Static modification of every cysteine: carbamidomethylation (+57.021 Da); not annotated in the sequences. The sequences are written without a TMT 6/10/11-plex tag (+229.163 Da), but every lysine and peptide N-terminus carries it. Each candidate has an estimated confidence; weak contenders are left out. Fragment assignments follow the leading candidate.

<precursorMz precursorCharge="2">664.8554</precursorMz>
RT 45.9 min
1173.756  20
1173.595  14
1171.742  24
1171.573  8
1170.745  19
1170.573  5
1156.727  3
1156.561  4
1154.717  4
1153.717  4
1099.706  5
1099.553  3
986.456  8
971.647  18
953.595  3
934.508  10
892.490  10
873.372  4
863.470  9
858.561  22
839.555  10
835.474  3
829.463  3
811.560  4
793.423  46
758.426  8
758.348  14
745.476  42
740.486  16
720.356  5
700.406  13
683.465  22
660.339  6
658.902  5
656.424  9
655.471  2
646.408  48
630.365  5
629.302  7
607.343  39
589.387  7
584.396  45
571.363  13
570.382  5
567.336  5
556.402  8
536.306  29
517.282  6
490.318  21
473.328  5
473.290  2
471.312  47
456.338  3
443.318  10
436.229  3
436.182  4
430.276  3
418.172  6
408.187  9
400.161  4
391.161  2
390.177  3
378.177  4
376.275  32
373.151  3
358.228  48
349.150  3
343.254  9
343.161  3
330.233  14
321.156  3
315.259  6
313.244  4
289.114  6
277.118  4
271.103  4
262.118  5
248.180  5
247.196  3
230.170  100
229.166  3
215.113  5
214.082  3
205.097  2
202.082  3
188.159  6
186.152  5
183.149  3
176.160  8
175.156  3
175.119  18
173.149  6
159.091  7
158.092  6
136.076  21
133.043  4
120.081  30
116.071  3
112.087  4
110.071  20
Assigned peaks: 175.12 (y1) | 629.30 (y5) | 758.35 (y6) | 873.37 (y7) | 986.46 (y8) | 343.25 (b1) | 456.34 (b2) | 571.36 (b3) | 700.41 (b4) | 863.47 (b5) | 934.51 (b6) | 158.09 (y1-NH3) | 215.11 (y2-NH3) | 378.18 (y3-NH3) | 315.26 (a1) | 835.47 (a5) | 112.09 (imm. R-NH3) | 136.08 (imm. Y) | 230.17 (whole tag)
Peptide call: LIDEYAYGR
Est. probability: 90%
Next best: -
PTMs: only the fixed ones
Elemental formula: C58[13C]4H94N13[15N]O18
Monoisotopic mass: 1327.6975 Da
Matched intensity: 22%
Bond coverage: 7 of 8
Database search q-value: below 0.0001
Protein's organism: Mus musculus
Measured neutral mass: 1327.696 Da
Residues the ladder does not order: Y7-G8
Probable co-eluting peptide: QLIVGVNK [z=2] - 376.28 (y1) | 471.31 (b2) | 490.32 (y2) | 584.40 (b3) | 589.39 (y3) | 646.41 (y4) | 683.47 (b4) | 740.49 (b5) | 745.48 (y5) | 839.56 (b6) | 858.56 (y6) | 953.60 (b7) | 971.65 (y7)

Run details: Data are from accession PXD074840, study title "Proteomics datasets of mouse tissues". The sample material stems from Mus musculus. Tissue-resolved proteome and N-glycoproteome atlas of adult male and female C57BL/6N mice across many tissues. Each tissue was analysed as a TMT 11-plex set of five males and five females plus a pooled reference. Sample details: strain: C57BL/6N; sex: male and female mixed in TMT set. The protease used was trypsin. Tandem mass spectra were obtained on Orbitrap Exploris 240 by means of HCD fragmentation.